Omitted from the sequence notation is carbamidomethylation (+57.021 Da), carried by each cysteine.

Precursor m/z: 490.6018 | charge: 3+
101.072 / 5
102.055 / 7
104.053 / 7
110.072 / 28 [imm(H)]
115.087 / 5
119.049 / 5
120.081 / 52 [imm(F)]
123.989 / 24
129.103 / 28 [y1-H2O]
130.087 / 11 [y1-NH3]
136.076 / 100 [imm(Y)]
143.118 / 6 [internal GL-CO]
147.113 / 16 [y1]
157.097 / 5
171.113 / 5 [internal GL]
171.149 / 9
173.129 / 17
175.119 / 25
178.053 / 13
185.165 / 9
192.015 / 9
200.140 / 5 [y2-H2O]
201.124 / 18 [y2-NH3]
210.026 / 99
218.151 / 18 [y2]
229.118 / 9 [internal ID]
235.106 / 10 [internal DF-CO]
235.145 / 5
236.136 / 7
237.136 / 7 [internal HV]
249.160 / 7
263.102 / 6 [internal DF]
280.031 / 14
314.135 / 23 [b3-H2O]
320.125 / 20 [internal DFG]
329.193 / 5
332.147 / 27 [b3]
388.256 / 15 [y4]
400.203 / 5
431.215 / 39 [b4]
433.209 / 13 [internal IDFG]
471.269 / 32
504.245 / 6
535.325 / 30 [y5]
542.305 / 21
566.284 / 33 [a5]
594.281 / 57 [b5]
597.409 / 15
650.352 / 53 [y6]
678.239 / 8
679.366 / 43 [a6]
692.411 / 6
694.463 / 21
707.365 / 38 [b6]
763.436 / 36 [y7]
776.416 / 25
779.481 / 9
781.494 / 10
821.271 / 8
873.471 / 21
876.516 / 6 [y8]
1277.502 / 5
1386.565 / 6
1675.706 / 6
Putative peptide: GHHVYIIDFGLAK
Assignment confidence: confident
Chemical formula: C70H104N18O17
Calculated mass: 1468.7827 Da
Mass error: +0.6 ppm
Bond coverage: 9 of 12
Order not shown by the fragments: G1-H3, G10-L11

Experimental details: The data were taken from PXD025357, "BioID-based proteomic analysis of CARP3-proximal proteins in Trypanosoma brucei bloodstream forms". Sample: Trypanosoma brucei. Sample conditions: material: cells; time: bloodstream form. Enzymatic digestion was performed using trypsin. The mass spectrometer used for acquisition was Q Exactive. Processing: isotope clusters collapsed and converted to charge 1; other peaks left as measured.